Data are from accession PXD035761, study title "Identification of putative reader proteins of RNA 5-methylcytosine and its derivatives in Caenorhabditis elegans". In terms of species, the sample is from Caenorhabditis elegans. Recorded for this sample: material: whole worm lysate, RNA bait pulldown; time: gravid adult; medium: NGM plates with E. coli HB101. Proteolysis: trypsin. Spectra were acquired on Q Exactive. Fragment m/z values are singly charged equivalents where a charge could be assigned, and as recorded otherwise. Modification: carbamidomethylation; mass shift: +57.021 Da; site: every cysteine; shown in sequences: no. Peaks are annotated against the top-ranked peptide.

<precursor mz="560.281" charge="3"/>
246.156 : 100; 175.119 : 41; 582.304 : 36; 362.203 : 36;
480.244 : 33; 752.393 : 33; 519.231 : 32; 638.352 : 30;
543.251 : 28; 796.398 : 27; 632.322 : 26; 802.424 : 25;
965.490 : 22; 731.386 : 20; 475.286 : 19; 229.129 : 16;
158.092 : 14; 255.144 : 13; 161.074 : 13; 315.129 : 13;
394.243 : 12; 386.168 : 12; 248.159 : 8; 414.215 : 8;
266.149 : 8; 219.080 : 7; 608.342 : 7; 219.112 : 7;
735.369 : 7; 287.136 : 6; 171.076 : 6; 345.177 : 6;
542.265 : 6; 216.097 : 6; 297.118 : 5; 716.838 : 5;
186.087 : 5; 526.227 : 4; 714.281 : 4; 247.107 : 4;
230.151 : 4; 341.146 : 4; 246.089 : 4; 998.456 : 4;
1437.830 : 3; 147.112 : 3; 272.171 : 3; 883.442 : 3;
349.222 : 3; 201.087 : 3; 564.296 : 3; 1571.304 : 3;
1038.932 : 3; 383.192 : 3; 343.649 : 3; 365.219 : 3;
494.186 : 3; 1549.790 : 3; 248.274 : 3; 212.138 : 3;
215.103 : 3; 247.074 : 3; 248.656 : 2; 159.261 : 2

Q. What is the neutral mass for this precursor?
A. That works out to 1677.821 Da: (m/z − 1.00728) × 3.

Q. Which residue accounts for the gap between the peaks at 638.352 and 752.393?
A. Gap 114.041: asparagine (N), residue mass 114.043.

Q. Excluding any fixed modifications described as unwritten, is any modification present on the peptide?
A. Modifications to report: none.

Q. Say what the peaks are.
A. y1 147.112, a2 161.074, y2-H2O 230.151, y2 248.159, internal-PPA 266.149, y3-NH3 345.177, y3 362.203, internal-PPAV 365.219, internal-PAVD 383.192, internal-KPPA 394.243, b4 414.215, y4 475.286, internal-PPAVD 480.244, b6-H2O 564.296, b6 582.304, y5 638.352, y6-NH3 735.369, y6 752.393, b8 796.398, y8 998.456

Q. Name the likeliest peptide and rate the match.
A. GMKPPAVDMNYINTK, secure, 99%

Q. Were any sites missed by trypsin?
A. None were missed.